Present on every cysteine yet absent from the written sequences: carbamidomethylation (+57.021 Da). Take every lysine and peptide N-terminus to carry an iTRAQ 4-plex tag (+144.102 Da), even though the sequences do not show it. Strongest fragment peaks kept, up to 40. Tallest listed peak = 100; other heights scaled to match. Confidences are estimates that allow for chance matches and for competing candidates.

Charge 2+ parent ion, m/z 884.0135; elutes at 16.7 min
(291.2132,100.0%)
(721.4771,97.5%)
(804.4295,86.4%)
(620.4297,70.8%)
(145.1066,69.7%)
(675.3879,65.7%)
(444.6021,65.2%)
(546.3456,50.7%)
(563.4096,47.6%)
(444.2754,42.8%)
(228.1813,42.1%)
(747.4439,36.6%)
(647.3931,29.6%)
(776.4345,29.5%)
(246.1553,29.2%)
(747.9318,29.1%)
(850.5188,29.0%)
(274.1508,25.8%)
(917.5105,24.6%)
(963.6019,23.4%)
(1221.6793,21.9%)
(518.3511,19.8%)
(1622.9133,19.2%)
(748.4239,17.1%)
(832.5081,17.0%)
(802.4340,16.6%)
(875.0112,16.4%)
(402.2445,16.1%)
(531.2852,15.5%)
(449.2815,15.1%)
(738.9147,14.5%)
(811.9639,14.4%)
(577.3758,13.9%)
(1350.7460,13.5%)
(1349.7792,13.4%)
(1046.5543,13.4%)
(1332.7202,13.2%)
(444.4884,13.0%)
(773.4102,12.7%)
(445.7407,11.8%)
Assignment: EKEELETGKK
Confidence: 99%
Close rivals: n/a
Mods: only the fixed ones | Calculated mass: 1766.0273 Da | Precursor mass error: -8.4 ppm | Bonds covered: 9 of 9 | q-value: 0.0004 | Organism: Homo sapiens | Neutral mass: 1766.012 Da
Annotated peaks:
* 145.1066 = whole tag
* 246.1553 = a1
* 274.1508 = b1
* 291.2132 = y1
* 402.2445 = KE internal
* 518.3511 = a2
* 531.2852 = KEE internal
* 546.3456 = b2
* 563.4096 = y2
* 620.4297 = y3
* 647.3931 = a3
* 675.3879 = b3
* 721.4771 = y4
* 738.9147 = b9++
* 747.4439 = y9++
* 776.4345 = a4
* 804.4295 = b4
* 832.5081 = y5-H2O
* 850.5188 = y5
* 875.0112 = parent-H2O++
* 917.5105 = b5
* 963.6019 = y6
* 1046.5543 = b6
* 1221.6793 = y8

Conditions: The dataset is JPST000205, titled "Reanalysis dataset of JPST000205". The sample was taken from Homo sapiens. Sample details: strain: HCT116; material: cells; health: colorectal cancer; itraq mix: metastatic clone (116, 117) vs non-metastatic parent clone (114, 115). enzyme=trypsin. Spectra were acquired on LTQ Orbitrap Velos.